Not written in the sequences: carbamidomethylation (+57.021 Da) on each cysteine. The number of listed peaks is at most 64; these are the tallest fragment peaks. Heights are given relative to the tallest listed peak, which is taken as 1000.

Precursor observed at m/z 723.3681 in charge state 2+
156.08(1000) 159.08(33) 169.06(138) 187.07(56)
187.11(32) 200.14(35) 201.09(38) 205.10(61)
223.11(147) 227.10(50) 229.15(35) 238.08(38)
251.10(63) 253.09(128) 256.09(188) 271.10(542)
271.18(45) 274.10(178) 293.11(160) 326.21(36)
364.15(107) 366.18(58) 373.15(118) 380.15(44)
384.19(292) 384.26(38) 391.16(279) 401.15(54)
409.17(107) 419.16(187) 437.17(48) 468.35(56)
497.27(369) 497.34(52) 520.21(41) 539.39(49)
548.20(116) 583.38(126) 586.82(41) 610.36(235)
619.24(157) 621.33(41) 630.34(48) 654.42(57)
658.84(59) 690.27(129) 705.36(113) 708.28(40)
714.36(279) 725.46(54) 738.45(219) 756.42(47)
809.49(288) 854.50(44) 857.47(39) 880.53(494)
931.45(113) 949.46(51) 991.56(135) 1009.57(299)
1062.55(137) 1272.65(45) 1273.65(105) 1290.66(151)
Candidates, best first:
  EGSYEAAKILLDH (85%)
  EGSYEAAKLLLDH (15%)
Mass alone cannot separate the I and L versions.
Formula: C64H100N16O22
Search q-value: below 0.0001
Order not shown by the fragments: none
Peak assignments, taking the likeliest candidate: y1+ (156.08), a2+ (159.08), b2-H2O+ (169.06), b2+ (187.07), int. AK (200.14), int. EA (201.09), int. SY-CO (223.11), int. SY (251.10), y2-H2O+ (253.09), b3-H2O+ (256.09), y2+ (271.10), int. AAK (271.18), b3+ (274.10), int. YE (293.11), int. YEA (364.15), y3-H2O+ (366.18), int. SYE (380.15), y3+ (384.19), int. AAKI (384.26), a4+ (409.17), b4-H2O+ (419.16), b4+ (437.17), int. KILL (468.35), y4+ (497.27), b5-H2O+ (548.20), y10++ (586.82), y5+ (610.36), b6-H2O+ (619.24), y11-H2O++ (621.33), y11++ (630.34), y12++ (658.84), b7-H2O+ (690.27), b7+ (708.28), precursor-H2O++ (714.36), y6+ (738.45), y7+ (809.49), y8+ (880.53), b9-H2O+ (931.45), b9+ (949.46), y9-H2O+ (991.56), y9+ (1009.57), b10+ (1062.55), b12-H2O+ (1272.65), b12+ (1290.66)

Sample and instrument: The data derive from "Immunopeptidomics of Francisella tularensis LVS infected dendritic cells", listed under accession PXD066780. Peptides analyzed as is, no protease digest. For these measurements the instrument was Q Exactive.